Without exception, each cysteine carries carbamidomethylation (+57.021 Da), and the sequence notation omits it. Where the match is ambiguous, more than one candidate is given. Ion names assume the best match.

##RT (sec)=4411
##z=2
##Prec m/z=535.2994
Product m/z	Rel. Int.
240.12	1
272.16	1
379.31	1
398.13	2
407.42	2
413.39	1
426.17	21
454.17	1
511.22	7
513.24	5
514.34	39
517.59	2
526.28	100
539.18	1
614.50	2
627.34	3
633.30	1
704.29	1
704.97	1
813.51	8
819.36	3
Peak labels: {"514.34": "y4", "627.34": "y5", "813.51": "y6", "426.17": "b3-NH3", "526.28": "precursor-H2O²⁺"}
Assignment: QQWIPVYK(+8.01)
P(correct): 0.80
Other candidates: another sequence or form (prob. 0.20)

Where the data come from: Sample source (organism): Staphylococcus aureus subsp. aureus str. Newman. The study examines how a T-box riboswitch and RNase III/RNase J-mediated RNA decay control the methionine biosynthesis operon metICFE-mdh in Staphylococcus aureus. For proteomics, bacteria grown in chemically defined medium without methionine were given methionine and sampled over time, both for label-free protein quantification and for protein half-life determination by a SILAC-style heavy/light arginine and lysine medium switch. The proteins had been digested by trypsin. Fragmentation used: CID. Fragments were measured at unit resolution, so match them within 0.5 m/z.